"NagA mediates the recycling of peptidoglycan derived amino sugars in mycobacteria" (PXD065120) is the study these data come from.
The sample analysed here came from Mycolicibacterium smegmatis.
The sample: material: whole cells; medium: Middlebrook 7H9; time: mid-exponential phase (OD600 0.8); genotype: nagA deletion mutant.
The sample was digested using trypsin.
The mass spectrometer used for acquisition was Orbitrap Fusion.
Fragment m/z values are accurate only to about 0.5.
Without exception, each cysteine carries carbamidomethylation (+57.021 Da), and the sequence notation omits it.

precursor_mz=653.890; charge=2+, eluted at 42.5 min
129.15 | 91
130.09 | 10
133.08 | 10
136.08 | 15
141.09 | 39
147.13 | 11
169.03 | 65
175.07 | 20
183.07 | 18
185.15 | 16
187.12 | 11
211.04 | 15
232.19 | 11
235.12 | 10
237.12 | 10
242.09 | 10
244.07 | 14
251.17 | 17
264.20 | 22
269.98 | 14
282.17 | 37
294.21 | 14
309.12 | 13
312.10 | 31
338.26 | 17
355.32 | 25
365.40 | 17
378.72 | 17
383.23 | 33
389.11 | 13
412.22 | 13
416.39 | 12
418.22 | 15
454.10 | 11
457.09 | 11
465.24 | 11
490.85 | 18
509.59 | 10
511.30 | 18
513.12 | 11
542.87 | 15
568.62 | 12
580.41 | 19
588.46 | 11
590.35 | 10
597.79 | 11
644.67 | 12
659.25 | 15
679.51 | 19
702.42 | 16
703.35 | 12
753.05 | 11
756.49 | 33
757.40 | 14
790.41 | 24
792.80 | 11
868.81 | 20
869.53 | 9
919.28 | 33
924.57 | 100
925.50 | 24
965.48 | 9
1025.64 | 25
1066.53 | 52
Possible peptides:
1) APLTPAPATAAVVK (99%)
Formula: C60H103N15O17 | Matched intensity: 43% | Bonds covered: 7 of 13 | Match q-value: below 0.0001 | Source protein: Histidine ammonia-lyase (hutH, A0QRN7) | Taxon: Mycolicibacterium smegmatis | Precursor neutral mass: 1305.765 Da
What each peak is: [(129.15, "y1-H2O"), (141.09, "a2"), (147.13, "y1"), (169.03, "b2"), (264.20, "b3-H2O"), (282.17, "b3"), (355.32, "a4"), (378.72, "y8²⁺"), (383.23, "b4"), (416.39, "y4"), (588.46, "y6"), (756.49, "y8"), (757.40, "y8+i"), (924.57, "y10"), (925.50, "y10+i"), (1025.64, "y11")]